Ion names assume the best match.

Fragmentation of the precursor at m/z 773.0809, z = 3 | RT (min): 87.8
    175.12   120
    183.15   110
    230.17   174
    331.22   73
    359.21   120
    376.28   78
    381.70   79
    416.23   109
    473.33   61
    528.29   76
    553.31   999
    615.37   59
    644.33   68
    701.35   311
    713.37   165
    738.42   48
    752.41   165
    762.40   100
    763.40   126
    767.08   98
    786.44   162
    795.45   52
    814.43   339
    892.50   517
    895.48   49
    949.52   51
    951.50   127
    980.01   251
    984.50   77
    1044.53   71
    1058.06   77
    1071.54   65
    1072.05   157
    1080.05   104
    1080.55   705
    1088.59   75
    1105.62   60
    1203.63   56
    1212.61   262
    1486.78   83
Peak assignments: 175.12: y(1), 230.17: whole tag, 331.22: a(1), 359.21: b(1), 416.23: b(2), 528.29: y(6), 553.31: y(12)++, 644.33: b(4), 701.35: b(5), 713.37: b(12)++, 738.42: y(8), 752.41: y(16)++, 767.08: parent-H2O+++, 786.44: a(6), 795.45: y(9), 814.43: b(6), 892.50: y(10), 895.48: b(16)++, 951.50: y(20)++, 980.01: y(21)++, 984.50: b(8), 1072.05: b(21)++, 1088.59: y(12)-NH3, 1105.62: y(12), 1203.63: y(13)-NH3, 1212.61: b(10), 1486.78: y(16)-NH3
ID: (tmt)-EGPMGLP(ox)GIDGRPGPIGPAGAR
Match confidence: almost certain
Other possibilities: none found
Formula: C97[13C]4H166N29[15N]O30S; Calculated monoisotopic mass: 2316.2211 Da; Precursor mass error: -0.1 ppm; Matched intensity: 74%; Measured neutral mass: 2316.221 Da; Order not shown by the fragments: P3-M4, P7-G8, I9-D10, G11-R12, P15-I16, G17-A21

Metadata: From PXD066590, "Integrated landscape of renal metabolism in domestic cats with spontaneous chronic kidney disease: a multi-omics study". The sample analysed here came from Felis catus. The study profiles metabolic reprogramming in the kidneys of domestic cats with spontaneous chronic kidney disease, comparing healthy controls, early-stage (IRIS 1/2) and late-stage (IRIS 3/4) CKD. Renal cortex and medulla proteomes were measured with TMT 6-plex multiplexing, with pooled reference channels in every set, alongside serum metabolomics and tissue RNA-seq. The sample: material: kidney medulla. For digestion, trypsin was used. Measured on Orbitrap Fusion Lumos.